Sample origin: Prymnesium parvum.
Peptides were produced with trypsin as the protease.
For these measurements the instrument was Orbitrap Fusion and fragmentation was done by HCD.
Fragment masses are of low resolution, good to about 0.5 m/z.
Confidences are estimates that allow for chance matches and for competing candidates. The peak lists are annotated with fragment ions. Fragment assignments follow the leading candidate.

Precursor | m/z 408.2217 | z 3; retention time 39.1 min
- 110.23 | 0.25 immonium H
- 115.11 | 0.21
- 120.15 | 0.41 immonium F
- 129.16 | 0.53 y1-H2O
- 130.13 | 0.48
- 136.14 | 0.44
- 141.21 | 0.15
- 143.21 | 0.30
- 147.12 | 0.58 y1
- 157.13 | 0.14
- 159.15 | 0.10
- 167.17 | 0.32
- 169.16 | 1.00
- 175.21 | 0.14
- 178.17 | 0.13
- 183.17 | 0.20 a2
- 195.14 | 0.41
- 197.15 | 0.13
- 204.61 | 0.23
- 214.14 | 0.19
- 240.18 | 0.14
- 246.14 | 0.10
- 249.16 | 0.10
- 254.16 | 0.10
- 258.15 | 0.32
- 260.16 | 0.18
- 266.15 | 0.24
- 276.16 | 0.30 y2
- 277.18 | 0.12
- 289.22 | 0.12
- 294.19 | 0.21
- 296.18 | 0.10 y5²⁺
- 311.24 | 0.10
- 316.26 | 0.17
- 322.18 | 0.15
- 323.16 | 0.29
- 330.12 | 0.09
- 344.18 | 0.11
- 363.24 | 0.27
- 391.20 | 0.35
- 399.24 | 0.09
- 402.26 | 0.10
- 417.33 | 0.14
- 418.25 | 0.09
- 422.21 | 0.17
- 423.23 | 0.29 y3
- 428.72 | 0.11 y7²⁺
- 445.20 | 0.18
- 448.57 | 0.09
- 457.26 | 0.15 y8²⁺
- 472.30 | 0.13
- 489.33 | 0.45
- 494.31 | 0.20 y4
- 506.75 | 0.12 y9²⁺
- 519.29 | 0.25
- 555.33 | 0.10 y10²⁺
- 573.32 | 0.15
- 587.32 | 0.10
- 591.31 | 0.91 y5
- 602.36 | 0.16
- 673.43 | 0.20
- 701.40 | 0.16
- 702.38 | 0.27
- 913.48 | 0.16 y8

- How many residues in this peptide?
  A total of 11 residues.

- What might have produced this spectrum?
  LPVGHQPAFEK (confidence 0.99)

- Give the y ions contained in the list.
  y1, y2, y3, y4, y5, y7, y8, y9 and y10.

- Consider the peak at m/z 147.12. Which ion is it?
  The m/z 147.12 peak is y1, meaning the last residue (K), charge 1+.